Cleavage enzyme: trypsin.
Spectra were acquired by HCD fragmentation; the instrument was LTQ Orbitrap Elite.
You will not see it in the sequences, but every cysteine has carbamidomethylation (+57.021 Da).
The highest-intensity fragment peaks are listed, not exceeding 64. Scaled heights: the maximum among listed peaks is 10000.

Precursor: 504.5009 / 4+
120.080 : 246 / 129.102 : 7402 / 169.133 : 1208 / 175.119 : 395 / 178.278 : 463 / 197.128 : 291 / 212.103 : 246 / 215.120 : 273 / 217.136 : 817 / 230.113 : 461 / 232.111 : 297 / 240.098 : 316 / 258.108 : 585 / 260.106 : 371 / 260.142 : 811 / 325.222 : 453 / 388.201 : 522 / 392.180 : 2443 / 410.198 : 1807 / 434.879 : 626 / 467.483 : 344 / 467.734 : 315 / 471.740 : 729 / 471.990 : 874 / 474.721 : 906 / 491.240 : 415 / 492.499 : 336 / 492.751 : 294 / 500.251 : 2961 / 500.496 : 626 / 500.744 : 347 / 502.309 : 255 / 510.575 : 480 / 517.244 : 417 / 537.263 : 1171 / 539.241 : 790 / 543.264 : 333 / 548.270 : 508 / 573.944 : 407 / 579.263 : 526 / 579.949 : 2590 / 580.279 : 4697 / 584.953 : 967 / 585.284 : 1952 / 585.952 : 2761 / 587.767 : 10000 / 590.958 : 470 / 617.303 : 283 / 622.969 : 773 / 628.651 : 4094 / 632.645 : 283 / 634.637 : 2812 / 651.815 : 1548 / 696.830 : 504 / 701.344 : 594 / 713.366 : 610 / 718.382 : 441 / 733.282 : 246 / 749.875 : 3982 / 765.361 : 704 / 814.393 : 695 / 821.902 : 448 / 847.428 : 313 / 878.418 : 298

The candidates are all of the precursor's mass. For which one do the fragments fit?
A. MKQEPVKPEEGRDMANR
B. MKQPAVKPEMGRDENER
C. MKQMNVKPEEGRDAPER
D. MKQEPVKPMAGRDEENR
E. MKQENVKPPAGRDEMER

Candidate A, MKQEPVKPEEGRDMANR.

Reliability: very strong
Assignments: 169.133 is PV-CO internal, 175.119 is y1, 197.128 is PV internal, 230.113 is QE-CO internal, 240.098 is QE-H2O internal, 258.108 is QE internal, 260.142 is b2, 325.222 is PVK internal, 388.201 is b3, 392.180 is y10^3, 410.198 is y7^2, 434.879 is y11^3, 471.740 is y16^4, 471.990 is y16^4 13C, 474.721 is y8^2, 491.240 is y4, 500.251 is y13^3, 517.244 is b4, 539.241 is y9^2, 543.264 is y14^3, 585.952 is y15^3, 587.767 is y10^2, 628.651 is y16^3, 651.815 is y11^2, 701.344 is y12^2, 713.366 is b6, 749.875 is y13^2, 814.393 is y14^2, 878.418 is y15^2